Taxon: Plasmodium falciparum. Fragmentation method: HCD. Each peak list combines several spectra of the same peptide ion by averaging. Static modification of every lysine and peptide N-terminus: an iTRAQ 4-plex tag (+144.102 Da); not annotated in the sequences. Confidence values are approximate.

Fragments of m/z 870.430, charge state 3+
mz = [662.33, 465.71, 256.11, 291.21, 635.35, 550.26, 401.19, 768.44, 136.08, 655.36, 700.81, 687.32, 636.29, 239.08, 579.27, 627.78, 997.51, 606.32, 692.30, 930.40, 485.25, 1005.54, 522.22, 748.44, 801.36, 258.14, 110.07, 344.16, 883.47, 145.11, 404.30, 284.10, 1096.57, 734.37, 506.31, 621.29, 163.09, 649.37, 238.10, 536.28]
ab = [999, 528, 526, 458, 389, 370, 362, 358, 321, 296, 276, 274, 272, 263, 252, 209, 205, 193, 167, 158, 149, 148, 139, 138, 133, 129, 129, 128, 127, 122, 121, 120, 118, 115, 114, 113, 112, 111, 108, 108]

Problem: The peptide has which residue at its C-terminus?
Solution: The residue is arginine (R).

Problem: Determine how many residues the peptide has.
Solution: 20 residues.

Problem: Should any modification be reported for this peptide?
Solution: The answer is no.

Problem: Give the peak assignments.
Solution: y3 at 485.25; y5 at 655.36; y6 at 768.44; y7 at 883.47; y8 at 997.51; y9 at 1096.57; b3 at 550.26; b4 at 687.32; b4++ at 344.16; b5 at 801.36; b5++ at 401.19; b6 at 930.40; b6++ at 465.71; b8++ at 579.27; b9++ at 636.29; b10++ at 700.81; b9-NH3++ at 627.78; b10-NH3++ at 692.30; immonium H at 110.07; immonium Y at 136.08; tag ion at 145.11

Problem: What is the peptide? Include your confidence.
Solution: EFEHNEINNEIVNDLGIFYR (prob. 0.99)

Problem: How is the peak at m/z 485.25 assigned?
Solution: m/z 485.25 is identified as y3, representing the last 3 residues (FYR), charge 1+.

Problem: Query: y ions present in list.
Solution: y3, y5, y6, y7, y8 and y9.

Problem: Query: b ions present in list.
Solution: b3, b4, b5, b6, b8, b9 and b10.